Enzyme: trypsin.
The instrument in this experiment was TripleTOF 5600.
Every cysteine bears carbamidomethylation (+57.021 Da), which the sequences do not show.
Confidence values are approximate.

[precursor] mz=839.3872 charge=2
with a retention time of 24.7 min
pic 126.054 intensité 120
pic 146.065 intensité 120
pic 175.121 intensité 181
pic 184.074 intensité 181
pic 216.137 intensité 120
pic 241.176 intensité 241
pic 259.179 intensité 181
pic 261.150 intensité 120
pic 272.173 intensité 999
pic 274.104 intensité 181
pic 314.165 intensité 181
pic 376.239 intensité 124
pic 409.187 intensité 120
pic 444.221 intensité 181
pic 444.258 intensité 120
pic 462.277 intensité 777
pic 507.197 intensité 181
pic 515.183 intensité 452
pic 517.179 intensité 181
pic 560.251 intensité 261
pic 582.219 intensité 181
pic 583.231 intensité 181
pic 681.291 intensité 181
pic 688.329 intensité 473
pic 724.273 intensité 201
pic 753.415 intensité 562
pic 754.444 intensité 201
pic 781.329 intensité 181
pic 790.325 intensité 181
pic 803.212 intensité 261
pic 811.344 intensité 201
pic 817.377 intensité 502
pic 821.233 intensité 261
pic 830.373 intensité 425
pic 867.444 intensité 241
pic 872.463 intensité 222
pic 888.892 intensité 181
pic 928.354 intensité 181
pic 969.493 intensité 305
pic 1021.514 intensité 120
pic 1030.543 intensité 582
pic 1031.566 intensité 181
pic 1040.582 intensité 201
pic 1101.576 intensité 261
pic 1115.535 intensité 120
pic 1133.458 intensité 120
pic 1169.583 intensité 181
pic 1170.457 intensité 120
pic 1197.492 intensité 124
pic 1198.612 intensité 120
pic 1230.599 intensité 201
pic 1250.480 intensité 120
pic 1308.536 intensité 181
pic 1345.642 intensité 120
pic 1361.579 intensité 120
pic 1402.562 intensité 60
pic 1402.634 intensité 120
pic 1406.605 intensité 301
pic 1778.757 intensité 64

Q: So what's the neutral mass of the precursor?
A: 1676.760 Da, from (m/z − 1.00728) × 2.

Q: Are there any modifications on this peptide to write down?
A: No, there is none to report.

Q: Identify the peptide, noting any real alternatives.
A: SSTGDEAYNPDGLVPR
Conf.: 99%

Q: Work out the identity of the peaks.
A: 175.121: y1; 272.173: y2; 753.415: y7; 1030.543: y9; 1101.576: y10; 1230.599: y11; 1345.642: y12; 1402.634: y13; 1406.605: b14; 830.373: prec-18^2; 274.104: TGD internal

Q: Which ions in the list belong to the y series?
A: y1, y2, y7, y9, y10, y11, y12 and y13.